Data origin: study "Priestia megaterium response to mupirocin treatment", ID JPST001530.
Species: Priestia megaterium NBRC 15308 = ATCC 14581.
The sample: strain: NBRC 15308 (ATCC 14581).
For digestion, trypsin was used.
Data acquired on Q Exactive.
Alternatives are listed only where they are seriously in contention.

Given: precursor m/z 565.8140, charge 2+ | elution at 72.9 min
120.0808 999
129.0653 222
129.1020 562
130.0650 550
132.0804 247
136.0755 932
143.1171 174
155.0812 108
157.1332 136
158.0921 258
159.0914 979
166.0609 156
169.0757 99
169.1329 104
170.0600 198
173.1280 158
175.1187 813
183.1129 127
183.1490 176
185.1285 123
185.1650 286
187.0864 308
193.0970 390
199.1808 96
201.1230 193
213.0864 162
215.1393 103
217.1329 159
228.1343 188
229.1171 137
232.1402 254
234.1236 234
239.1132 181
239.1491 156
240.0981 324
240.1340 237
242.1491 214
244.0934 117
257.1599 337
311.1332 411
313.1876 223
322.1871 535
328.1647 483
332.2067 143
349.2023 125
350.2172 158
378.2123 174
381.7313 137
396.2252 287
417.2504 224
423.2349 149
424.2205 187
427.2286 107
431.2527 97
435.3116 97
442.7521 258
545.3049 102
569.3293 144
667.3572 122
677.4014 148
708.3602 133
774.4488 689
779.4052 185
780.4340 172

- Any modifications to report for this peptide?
  No, there is none to report.

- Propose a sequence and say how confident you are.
    IDQPLLEFR: 99%

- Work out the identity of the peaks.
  [(120.0808, "immonium F"), (158.0921, "y1-NH3"), (175.1187, "y1"), (201.1230, "a2"), (229.1171, "b2"), (322.1871, "y2"), (442.7521, "y7-H2O²⁺"), (677.4014, "y5"), (774.4488, "y6")]

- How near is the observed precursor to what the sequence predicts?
  +0.3 ppm, based on a calculated m/z of 565.8139.